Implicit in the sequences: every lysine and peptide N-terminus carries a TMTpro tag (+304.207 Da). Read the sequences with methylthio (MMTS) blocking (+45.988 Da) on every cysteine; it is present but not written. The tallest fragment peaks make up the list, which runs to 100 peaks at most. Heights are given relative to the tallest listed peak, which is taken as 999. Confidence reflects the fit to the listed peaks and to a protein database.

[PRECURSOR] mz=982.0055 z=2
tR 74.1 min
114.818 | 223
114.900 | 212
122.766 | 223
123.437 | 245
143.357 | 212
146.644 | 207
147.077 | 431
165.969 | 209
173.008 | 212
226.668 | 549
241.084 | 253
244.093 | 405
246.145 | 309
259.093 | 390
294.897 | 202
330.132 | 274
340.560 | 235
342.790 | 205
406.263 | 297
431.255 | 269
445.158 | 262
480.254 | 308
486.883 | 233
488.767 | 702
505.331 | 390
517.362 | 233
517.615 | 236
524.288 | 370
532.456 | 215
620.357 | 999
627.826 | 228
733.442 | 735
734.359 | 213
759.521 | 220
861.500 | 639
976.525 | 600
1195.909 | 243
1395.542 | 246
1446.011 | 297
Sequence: TVDLQDAEEAVELVQ 0.99
Calculated mass: 1962.0118 Da
Mass error: -7.8 ppm
Explained intensity: 38%
Bonds covered: 8 of 14
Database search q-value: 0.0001
Protein match: DNA replication licensing factor MCM3 (MCM3, P25205)
Residues: 636-650
Termini: one end was not made by the enzyme
Order not shown by the fragments: A7-L13
Peak annotations: 620.357 b3, 733.442 b4, 861.500 b5, 976.525 b6, 147.077 y1, 505.331 b2, 246.145 y2, 406.263 b1, 330.132 internal AEE, 445.158 internal DAEE

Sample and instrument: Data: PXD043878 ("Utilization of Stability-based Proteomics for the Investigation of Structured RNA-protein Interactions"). Organism of origin: Homo sapiens. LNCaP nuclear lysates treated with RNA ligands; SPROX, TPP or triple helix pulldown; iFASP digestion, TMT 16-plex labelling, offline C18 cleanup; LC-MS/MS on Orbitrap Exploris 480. Sample details: strain: LNCaP; material: nuclear lysate. Protease used: trypsin. Instrument = Orbitrap Exploris 480; fragmentation = HCD.